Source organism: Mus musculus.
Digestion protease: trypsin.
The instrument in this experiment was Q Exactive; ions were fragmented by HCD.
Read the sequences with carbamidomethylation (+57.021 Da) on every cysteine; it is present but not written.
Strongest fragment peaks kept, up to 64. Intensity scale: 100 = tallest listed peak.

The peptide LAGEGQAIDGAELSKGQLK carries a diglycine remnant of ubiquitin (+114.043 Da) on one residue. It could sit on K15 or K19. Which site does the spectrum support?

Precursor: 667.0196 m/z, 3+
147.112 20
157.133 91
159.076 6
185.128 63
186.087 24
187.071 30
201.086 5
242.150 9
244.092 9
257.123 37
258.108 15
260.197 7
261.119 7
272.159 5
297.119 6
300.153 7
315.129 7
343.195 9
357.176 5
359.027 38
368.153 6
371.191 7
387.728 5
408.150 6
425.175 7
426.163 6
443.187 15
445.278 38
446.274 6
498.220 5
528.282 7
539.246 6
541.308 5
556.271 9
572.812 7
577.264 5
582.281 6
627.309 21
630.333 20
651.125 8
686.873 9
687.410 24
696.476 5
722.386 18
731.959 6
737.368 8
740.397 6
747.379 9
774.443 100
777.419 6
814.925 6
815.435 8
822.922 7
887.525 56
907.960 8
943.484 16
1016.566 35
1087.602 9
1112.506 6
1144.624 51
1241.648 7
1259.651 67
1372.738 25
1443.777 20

Site = K15; peptide = LAGEGQAIDGAELSK(+114.04)GQLK. Judged by y1 at 147.112, y2 at 260.197 and y4 at 445.278, the fit is to K15 and not to K19.

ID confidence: near certain
Peak annotations:
147.112	y1
157.133	a2
159.076	int GE-CO
185.128	b2
186.087	int GQ
187.071	int GE
201.086	int AE
242.150	b3
244.092	int GEG
257.123	int GQA
258.108	int AGE
260.197	y2
297.119	int EGQ-H2O
300.153	int AID
315.129	int EGQ
343.195	a4
357.176	int AIDG
371.191	b4
387.728	y6++
445.278	y4
539.246	b6-NH3
541.308	int K(+114.04)GQL
556.271	b6
572.812	y10++
627.309	b7
630.333	y11++
686.873	y12++
687.410	y5
722.386	y13++
740.397	b8
774.443	y6
777.419	y14-H2O++
814.925	y15++
887.525	y7
907.960	y17++
943.484	y18++
1016.566	y8
1087.602	y9
1112.506	b12
1144.624	y10
1241.648	y11-H2O
1259.651	y11
1372.738	y12
1443.777	y13